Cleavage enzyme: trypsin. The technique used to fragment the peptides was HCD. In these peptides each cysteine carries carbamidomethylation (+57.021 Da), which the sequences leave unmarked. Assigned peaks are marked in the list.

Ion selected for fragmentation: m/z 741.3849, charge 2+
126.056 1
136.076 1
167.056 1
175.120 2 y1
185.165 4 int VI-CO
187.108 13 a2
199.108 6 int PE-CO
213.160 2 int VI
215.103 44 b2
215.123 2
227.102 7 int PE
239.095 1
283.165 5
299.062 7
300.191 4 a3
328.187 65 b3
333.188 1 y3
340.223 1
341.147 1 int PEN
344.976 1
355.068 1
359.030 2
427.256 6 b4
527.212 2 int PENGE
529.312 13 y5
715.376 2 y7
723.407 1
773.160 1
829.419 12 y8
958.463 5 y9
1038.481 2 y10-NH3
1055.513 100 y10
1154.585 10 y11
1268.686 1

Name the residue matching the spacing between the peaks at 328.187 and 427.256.
The interval measures 99.069 and matches valine (V), residue mass 99.068.

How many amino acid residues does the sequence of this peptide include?
14 residues.

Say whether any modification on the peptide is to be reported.
Negative.

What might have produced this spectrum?
DVIVPENGEPVGTR (very strong)

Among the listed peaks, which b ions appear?
b2, b3 and b4.

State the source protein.
Dual serine/threonine and tyrosine protein kinase (DSTYK, Q6XUX3), residues 442 to 455.

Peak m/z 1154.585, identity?
Peak at m/z 1154.585, assigned y11: the last 11 residues (VPENGEPVGTR), charge 1+.